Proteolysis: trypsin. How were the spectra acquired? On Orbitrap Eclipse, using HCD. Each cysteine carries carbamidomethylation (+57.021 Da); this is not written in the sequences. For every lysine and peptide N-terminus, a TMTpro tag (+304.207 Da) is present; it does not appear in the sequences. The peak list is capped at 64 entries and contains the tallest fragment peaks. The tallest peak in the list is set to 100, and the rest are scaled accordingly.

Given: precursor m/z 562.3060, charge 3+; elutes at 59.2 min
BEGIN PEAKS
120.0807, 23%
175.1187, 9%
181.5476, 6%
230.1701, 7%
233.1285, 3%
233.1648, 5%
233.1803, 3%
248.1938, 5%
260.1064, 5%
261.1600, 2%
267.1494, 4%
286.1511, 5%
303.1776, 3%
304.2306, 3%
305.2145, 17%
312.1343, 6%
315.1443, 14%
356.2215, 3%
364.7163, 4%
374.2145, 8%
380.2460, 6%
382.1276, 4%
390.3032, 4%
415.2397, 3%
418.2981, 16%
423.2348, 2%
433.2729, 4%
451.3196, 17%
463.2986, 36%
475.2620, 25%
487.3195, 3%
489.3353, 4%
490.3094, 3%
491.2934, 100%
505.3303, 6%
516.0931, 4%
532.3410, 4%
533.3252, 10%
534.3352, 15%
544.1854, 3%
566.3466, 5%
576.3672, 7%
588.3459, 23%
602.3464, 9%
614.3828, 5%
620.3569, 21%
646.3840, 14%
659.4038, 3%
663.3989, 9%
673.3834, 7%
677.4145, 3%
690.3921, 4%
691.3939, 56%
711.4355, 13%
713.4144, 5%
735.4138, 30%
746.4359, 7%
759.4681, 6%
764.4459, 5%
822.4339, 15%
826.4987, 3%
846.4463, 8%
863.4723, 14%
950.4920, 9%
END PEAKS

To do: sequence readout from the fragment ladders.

The precursor at m/z 562.3060 with charge 3+ has a neutral mass of 1683.896 Da.

The y ladder begins at 19.018 (water plus a proton) and is read from the C-terminus:
y1 175.1187: +156.1009 = R
y2 303.1776: +128.0589 = Q
y3 374.2145: +71.0369 = A
y4 475.2620: +101.0475 = T
y5 588.3459: +113.0839 = L/I
y6 735.4138: +147.0679 = F
y7 863.4723: +128.0585 = Q
MH+ - last y ion: 821.43 = an unread stretch

The b ions, taken from the N-terminus, build up from a proton (1.007):
b1 418.2981: +417.2908 = L/I with the terminal +304.21
b2 533.3252: +115.0271 = D
b3 620.3569: +87.0317 = S
b4 691.3939: +71.0370 = A
b5 822.4339: +131.0400 = M
b6 950.4920: +128.0581 = Q

Peptide: LDSAMQFLTAQR | calculated mass: 1683.894 Da. The ladders do not distinguish L from I.

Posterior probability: 0.99
What each peak is:
120.0807 → Imm-F
175.1187 → y1
233.1648 → FL-CO internal
260.1064 → MQ internal
261.1600 → FL internal
286.1511 → y2-NH3
303.1776 → y2
305.2145 → cleaved tag
374.2145 → y3
390.3032 → a1
418.2981 → b1
423.2348 → y7-H2O++
475.2620 → y4
505.3303 → a2
533.3252 → b2
588.3459 → y5
602.3464 → b3-H2O
620.3569 → b3
663.3989 → a4
673.3834 → b4-H2O
691.3939 → b4
735.4138 → y6
822.4339 → b5
846.4463 → y7-NH3
863.4723 → y7
950.4920 → b6